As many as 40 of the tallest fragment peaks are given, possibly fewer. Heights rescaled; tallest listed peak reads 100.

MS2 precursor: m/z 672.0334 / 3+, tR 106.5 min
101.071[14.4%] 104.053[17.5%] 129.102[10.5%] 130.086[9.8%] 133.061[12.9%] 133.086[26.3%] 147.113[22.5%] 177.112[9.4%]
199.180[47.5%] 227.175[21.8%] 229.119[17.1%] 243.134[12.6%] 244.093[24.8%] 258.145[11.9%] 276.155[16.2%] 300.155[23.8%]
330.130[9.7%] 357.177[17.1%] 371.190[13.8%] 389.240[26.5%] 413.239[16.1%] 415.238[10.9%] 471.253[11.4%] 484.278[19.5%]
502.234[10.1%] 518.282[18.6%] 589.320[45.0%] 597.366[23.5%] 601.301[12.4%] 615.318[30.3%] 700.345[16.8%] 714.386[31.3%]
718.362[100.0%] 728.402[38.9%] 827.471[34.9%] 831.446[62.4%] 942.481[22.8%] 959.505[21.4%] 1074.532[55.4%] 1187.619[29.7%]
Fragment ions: 147.113 y1 +K, 276.155 y2 +E, 389.240 y3 +L, 518.282 y4 +E, 589.320 y5 +A, 718.362 y6 +E, 831.446 y7 +I, 959.505 y8 +Q, 1074.532 y9 +D, 1187.619 y10 +L, 227.175 b2 +IL, 413.239 b4 +GE, 597.366 b6 +LA, 728.402 b7 +M, 827.471 b8 +V, 129.102 y1-H2O, 130.086 y1-NH3, 258.145 y2-H2O, 700.345 y6-H2O, 942.481 y8-NH3, 471.253 y8-H2O++, 199.180 a2, 229.119 internal LD, 243.134 internal EL, 244.093 internal DQ, 300.155 internal LGE, 330.130 internal EAE, 357.177 internal LDQ, 371.190 internal QIE, 415.238 internal LAMV, 101.071 imm Q, 104.053 imm M
Peptide candidates:
* ILGELAMVLDQIEAELEK (99%)
Mods: none | Chemical formula: C89H152N20O30S | Share of listed intensity explained: 84% | Bond coverage: 14 of 17 | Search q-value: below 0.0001 | Protein's organism: Mus musculus | Measured neutral mass: 2013.078 Da | Order not shown by the fragments: G3-E4, L5-A6

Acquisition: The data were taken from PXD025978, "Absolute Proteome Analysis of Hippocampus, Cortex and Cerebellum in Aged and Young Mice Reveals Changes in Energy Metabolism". Sample species: Mus musculus. The sample: strain: C57BL/10J; extract: SDS lysate, MED FASP LysC and trypsin digest. enzyme=trypsin. Fragment spectra were generated by HCD and measured on Q Exactive HF.